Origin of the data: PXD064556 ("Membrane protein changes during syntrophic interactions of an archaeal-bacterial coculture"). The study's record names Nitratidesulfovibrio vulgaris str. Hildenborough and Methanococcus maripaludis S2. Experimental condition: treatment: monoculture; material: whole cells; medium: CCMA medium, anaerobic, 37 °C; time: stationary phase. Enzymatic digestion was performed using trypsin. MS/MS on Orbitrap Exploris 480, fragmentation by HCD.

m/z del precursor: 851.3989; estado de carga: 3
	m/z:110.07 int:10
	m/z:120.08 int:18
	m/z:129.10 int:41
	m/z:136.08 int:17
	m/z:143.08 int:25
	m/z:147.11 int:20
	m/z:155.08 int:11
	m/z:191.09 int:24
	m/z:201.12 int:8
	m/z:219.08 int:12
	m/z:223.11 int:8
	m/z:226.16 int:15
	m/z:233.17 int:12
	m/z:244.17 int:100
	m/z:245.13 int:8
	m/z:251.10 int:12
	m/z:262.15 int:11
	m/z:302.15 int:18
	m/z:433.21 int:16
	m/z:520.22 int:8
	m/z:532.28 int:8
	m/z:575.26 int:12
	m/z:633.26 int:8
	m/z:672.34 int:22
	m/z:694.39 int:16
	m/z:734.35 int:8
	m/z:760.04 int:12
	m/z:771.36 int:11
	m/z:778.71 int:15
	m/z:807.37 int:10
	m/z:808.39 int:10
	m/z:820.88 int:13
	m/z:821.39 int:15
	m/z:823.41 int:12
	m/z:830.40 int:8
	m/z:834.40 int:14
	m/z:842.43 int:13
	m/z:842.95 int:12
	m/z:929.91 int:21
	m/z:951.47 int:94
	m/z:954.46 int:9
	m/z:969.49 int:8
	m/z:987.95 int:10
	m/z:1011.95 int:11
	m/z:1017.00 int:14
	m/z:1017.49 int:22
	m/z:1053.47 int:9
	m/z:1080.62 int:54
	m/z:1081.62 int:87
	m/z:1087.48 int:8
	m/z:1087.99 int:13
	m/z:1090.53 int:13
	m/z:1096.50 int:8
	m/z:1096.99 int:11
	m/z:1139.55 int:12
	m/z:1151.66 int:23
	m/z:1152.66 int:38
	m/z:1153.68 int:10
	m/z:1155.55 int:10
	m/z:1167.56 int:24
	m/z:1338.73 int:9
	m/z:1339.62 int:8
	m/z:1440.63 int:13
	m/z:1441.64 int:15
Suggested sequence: SMGPFMPHRLPESMMEYTSVPK 0.99
Elemental formula: C112H174N28O32S4 | Measured neutral mass: 2551.175 Da
Fragment matches: y1 147.11, y2 244.17, y6 694.39, y7 823.41, y8 954.46, y14^2 834.40, y16^2 951.47, y17^2 1017.00, y18^2 1090.53, y20^2 1167.56, y20^3 778.71, b2 219.08, b5 520.22, b13^2 734.35, b16^2 929.91, y1-H2O 129.10, y2-H2O 226.16, b6-H2O 633.26, b19-NH3^2 1096.99, a2 191.09, internal GPF 302.15, immonium H 110.07, immonium F 120.08, immonium Y 136.08